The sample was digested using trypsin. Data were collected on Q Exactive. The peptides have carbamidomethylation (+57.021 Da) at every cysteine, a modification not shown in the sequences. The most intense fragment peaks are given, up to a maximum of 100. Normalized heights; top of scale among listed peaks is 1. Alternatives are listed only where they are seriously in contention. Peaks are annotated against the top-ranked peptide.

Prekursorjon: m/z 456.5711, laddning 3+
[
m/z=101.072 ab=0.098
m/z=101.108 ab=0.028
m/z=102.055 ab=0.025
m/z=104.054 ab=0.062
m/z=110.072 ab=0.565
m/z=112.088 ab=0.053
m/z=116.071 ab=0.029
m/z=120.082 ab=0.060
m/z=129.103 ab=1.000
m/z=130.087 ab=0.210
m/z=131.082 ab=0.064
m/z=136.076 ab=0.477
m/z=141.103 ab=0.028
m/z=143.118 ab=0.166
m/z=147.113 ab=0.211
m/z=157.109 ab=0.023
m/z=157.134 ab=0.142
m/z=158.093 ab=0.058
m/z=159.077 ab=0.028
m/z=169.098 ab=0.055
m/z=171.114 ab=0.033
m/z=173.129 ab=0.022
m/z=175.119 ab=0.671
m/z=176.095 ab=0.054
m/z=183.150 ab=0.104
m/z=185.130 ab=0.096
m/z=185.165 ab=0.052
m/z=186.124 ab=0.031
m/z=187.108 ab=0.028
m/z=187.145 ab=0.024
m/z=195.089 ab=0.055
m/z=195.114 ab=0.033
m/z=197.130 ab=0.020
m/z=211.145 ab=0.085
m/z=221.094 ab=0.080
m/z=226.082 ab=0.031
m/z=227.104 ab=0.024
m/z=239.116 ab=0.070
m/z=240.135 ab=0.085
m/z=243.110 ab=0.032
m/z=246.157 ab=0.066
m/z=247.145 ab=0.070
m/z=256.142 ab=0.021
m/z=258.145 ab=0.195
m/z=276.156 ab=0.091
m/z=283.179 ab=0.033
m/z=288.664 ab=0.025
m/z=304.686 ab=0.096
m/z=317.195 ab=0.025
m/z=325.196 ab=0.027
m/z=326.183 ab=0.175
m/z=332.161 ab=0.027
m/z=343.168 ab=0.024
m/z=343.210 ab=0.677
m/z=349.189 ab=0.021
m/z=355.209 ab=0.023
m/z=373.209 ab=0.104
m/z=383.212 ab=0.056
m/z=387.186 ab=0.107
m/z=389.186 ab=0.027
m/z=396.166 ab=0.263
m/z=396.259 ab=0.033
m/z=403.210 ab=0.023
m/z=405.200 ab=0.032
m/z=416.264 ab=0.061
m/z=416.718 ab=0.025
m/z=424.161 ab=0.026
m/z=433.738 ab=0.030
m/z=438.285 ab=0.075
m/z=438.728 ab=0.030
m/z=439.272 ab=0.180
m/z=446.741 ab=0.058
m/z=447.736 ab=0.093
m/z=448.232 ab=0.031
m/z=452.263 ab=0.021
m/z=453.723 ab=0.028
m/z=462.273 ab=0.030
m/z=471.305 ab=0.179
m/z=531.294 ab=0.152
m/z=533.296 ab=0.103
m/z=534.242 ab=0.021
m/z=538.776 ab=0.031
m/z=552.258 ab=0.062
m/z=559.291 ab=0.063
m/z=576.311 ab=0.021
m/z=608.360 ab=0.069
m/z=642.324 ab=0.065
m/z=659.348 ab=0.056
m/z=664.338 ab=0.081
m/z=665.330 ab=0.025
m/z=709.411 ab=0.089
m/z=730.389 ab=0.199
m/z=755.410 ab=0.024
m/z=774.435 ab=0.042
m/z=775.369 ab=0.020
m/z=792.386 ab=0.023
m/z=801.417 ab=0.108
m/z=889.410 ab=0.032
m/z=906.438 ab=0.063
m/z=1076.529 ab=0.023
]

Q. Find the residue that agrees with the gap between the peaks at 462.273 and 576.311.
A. The spacing of 114.038 matches asparagine (N), whose residue mass is 114.043.

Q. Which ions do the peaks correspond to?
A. 129.103 y1-H2O, 136.076 immonium Y, 147.113 y1, 130.087 y1-NH3, 258.145 y2-H2O, 387.186 y3-H2O, 533.296 y4, 101.072 immonium Q, 276.156 y2, 664.338 y5, 906.438 y7, 559.291 b5-NH3, 104.054 immonium M, 889.410 y7-NH3, 405.200 y3, 538.776 y9^2, 462.273 b4, 453.723 y7^2, 101.108 a1, 389.186 internal MKE, 332.161 b3-NH3, 102.055 immonium E, 288.664 b5^2, 792.386 y6, 349.189 b3, 576.311 b5, 775.369 y6-NH3

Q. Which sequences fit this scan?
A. KYGLNQMKEEK
Probability correct: 99%